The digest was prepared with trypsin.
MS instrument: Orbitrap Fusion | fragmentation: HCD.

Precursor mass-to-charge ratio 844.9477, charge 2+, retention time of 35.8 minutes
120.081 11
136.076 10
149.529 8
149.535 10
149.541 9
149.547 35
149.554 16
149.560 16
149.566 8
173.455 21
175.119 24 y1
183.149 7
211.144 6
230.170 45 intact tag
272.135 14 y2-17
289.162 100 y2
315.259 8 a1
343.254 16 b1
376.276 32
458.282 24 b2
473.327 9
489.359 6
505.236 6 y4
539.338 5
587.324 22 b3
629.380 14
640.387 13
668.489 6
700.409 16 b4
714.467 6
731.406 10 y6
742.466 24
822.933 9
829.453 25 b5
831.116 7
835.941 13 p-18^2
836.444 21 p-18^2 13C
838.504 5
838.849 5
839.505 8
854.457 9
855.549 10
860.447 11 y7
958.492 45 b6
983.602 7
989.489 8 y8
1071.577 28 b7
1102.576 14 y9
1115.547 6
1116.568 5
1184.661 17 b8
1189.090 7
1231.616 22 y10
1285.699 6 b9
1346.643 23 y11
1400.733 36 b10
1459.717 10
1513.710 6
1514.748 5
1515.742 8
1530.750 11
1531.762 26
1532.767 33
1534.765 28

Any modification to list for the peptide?
Yes, the peptide has a TMT 6/10/11-plex tag on the N-terminus and deamidation on N10.

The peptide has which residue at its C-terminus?
Arginine, i.e. R.

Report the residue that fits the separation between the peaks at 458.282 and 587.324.
A difference of 129.042 is observed; it matches glutamate (E), residue mass 129.043.

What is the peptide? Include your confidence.
* [TMT6plex]-LDELEELLTN[Deamidated]NR: 0.99

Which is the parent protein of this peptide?
NADH dehydrogenase [ubiquinone] iron-sulfur protein 2, mitochondrial (NDUFS2, O75306), residues 255 to 266.

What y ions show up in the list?
y1, y2, y4, y6, y7, y8, y9, y10 and y11.

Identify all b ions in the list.
b1, b2, b3, b4, b5, b6, b7, b8, b9 and b10.